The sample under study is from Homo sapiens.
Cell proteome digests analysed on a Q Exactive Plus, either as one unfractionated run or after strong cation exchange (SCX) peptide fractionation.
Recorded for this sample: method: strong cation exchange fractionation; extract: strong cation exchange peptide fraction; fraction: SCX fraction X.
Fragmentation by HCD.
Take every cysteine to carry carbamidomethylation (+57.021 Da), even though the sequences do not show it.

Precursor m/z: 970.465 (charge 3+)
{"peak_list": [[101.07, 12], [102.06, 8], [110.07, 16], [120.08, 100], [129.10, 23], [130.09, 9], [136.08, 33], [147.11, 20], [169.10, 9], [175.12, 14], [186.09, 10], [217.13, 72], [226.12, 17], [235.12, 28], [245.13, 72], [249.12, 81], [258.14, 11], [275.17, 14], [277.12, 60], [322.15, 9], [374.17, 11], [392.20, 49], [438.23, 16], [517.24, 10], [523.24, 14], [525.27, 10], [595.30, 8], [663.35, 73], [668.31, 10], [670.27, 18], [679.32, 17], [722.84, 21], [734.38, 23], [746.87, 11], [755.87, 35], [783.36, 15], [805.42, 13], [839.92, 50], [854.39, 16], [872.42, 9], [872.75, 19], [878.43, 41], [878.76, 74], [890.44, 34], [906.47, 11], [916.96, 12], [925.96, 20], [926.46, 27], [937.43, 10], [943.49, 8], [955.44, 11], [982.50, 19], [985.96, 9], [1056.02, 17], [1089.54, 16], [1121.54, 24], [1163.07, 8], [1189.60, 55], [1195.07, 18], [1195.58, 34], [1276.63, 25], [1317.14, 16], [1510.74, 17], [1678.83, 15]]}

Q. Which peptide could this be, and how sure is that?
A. FEPFFMM(+15.99)IATPAPHSPWTAAPQYQK
Match confidence: strong, 95%
Other contenders: none close

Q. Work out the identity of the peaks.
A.
101.07 → immonium Q
102.06 → immonium E
110.07 → immonium H
120.08 → immonium F
129.10 → y1-H2O
130.09 → y1-NH3
136.08 → immonium Y
147.11 → y1
169.10 → internal PA
217.13 → internal PF-CO
226.12 → internal PQ
235.12 → internal PH
245.13 → internal PF
249.12 → a2
258.14 → y2-NH3
275.17 → y2
277.12 → b2
322.15 → internal PHS
374.17 → b3
392.20 → internal PFF
438.23 → y3
517.24 → internal PQYQ
523.24 → internal PFFM
595.30 → y10++
663.35 → y5
668.31 → b5
670.27 → internal PFFMM(+15.99)
734.38 → y6
746.87 → y13-H2O++
755.87 → y13++
783.36 → internal PFFMM(+15.99)I
805.42 → y7
839.92 → y15++
878.43 → y23+++
878.76 → y23+++ M+1
890.44 → y16++
906.47 → y8
916.96 → y17-H2O++
925.96 → y17++
926.46 → y17++ M+1
982.50 → y18++
1056.02 → y19++
1089.54 → y20-CH4SO++
1121.54 → y20++
1163.07 → y21-CH4SO++
1189.60 → y10
1195.07 → y21++
1195.58 → y21++ M+1
1276.63 → y11
1317.14 → y23++
1510.74 → y13
1678.83 → y15